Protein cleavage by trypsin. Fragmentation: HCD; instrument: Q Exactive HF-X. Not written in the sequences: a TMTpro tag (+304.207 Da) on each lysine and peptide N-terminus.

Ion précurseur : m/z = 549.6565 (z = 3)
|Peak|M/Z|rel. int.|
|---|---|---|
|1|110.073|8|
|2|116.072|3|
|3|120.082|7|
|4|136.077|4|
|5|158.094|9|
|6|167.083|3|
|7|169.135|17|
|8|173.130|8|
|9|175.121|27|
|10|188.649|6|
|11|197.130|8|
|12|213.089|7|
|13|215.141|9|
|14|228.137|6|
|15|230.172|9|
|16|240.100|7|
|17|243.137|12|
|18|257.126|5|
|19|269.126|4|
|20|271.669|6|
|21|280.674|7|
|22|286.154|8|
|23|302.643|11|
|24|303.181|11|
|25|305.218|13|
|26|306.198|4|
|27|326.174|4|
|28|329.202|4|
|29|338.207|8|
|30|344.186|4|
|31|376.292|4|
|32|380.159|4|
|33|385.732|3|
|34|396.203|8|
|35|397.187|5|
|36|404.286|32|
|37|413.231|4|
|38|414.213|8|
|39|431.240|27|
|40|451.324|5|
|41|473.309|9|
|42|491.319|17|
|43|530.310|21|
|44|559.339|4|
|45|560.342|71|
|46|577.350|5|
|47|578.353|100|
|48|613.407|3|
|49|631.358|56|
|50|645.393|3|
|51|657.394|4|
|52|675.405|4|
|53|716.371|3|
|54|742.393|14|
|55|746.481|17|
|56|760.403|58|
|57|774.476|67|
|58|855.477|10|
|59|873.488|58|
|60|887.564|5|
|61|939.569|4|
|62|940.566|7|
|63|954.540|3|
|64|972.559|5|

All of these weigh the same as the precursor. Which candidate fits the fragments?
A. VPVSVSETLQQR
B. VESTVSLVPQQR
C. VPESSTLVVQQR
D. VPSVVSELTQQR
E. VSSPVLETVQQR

E, namely VSSPVLETVQQR.

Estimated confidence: 0.99
Peak identities: 158.094 (y1-NH3); 169.135 (PV-CO internal); 175.121 (y1); 197.130 (PV internal); 215.141 (LE-CO internal); 228.137 (VQ internal); 243.137 (LE internal); 257.126 (QQ internal); 286.154 (y2-NH3); 303.181 (y2); 305.218 (whole tag); 326.174 (LET-H2O internal); 344.186 (LET internal); 376.292 (a1); 404.286 (b1); 413.231 (y3-H2O); 414.213 (y3-NH3); 431.240 (y3); 473.309 (b2-H2O); 491.319 (b2); 530.310 (y4); 560.342 (b3-H2O); 578.353 (b3); 631.358 (y5); 657.394 (b4-H2O); 675.405 (b4); 742.393 (y6-H2O); 746.481 (a5); 760.403 (y6); 774.476 (b5); 855.477 (y7-H2O); 873.488 (y7); 887.564 (b6); 954.540 (y8-H2O); 972.559 (y8)